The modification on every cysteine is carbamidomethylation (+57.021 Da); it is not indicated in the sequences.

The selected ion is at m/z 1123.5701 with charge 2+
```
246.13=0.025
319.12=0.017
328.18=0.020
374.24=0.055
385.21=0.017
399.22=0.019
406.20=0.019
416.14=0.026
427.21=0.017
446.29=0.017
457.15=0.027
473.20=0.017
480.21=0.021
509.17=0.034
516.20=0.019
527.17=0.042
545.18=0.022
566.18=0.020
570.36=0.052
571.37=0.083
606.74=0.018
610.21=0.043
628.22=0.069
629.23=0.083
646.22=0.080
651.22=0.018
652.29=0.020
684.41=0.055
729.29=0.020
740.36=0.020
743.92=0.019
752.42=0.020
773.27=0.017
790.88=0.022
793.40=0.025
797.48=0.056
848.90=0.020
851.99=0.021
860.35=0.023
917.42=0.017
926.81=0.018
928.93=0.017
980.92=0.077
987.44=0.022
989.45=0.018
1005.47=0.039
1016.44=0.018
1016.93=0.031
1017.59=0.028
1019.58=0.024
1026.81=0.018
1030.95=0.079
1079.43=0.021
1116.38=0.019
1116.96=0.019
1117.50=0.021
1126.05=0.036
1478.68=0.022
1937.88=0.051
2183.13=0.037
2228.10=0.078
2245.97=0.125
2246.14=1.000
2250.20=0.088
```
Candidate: EGDQDTPIILM(ox)GYLNPVLNK [0.90]
Formula: C99H160N24O33S
Calculated monoisotopic mass: 2245.1300 Da
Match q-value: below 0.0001
From protein: Tryptophan synthase alpha chain (trpA, B8H661)
Measured neutral mass: 2245.126 Da
Residues the ladder does not order: E1-D5, P7-M11, G12-Y13, P16-V17, L18-K20
Fragment matches:
374.24,y3
527.17,b5-H2O
545.18,b5
570.36,y5
628.22,b6-H2O
646.22,b6
684.41,y6
743.92,y13-NH3²⁺
797.48,y7
1017.59,y9
2246.14,precursor

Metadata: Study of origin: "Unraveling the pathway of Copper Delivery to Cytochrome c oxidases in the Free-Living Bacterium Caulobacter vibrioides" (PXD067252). Taxon: Caulobacter vibrioides NA1000. The digest was prepared with trypsin. The mass spectrometer used for acquisition was timsTOF Pro.